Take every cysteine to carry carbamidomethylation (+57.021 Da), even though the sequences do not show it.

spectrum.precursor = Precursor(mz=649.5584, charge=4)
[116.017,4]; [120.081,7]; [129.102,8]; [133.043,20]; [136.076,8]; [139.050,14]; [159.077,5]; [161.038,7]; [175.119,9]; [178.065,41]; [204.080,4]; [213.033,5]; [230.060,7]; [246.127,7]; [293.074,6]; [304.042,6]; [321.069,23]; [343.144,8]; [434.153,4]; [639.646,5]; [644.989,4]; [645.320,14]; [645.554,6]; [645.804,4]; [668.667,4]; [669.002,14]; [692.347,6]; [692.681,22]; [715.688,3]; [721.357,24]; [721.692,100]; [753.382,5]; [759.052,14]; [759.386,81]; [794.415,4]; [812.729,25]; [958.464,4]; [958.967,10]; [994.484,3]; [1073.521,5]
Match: CCISAAPYRGVSCYRGLTGFGSR - 90%
Modified residues: only the fixed ones | Molecular formula: C109H171N35O33S3 | Mass error: +4.0 ppm | Intensity explained: 25% | Bonds covered: 7 of 22 | Source protein: Keratin, type II cuticular Hb5 (KRT85, P78386) | Residues: 32-54 | Protein's organism: Homo sapiens | Measured neutral mass: 2594.204 Da
Explained peaks: 120.081 -> immonium F | 133.043 -> a1 | 136.076 -> immonium Y | 175.119 -> y1 | 293.074 -> a2 | 321.069 -> b2 | 434.153 -> b3 | 644.989 -> y17 3+ | 668.667 -> y18 3+ | 692.347 -> y19 3+ | 721.357 -> y20 3+ | 759.052 -> y21 3+ | 794.415 -> y8 | 958.464 -> y17-NH3 2+

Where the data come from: The sample analysed here came from Homo sapiens. Dental calculus decalcified and digested with trypsin using a FASP protocol modified for degraded samples; nanoUPLC on EASY-Spray PepMap C18 (50 cm), 2–40% acetonitrile gradient; Q Exactive data-dependent top-15 HCD acquisition. Proteins were subjected to digestion with trypsin. Precursors were fragmented using HCD.